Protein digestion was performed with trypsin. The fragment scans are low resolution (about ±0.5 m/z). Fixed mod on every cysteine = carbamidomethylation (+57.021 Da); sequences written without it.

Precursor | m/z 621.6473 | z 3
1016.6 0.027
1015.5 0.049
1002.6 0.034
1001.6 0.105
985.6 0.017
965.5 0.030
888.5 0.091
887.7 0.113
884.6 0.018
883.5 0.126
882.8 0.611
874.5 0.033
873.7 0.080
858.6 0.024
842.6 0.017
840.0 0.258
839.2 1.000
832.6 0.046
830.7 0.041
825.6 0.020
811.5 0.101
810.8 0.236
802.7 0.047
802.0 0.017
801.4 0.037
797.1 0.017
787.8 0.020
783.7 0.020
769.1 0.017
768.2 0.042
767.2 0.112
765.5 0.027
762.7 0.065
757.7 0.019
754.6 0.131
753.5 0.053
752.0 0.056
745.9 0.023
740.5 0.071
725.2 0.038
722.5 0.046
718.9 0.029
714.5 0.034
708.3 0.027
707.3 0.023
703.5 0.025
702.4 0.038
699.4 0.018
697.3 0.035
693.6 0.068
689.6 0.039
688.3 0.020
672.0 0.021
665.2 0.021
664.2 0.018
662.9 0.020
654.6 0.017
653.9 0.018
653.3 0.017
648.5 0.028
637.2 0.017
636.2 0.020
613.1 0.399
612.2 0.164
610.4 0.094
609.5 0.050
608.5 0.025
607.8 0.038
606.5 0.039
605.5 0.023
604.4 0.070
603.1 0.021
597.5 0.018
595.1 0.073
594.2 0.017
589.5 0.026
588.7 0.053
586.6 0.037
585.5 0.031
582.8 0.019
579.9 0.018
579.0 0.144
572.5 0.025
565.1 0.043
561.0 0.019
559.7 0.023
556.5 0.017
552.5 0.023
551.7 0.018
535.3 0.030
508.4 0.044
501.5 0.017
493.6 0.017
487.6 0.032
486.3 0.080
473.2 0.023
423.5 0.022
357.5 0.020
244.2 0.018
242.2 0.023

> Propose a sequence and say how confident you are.
* VSGSFNDWKEQVPLEK, probability 99%

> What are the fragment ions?
y4: 486.3
y9²⁺: 579.0
y5: 585.5
b7: 707.3
y12²⁺: 767.2
y13²⁺: 810.8
y14²⁺: 839.2
y15²⁺: 882.8

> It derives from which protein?
5'-AMP-activated protein kinase subunit beta-1 (A0A8W8HT89), residues 602 to 617 (shared; other genes: 2).

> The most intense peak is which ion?
m/z 839.2: y14²⁺, the last 14 residues (GSFNDWKEQVPLEK), charge 2+.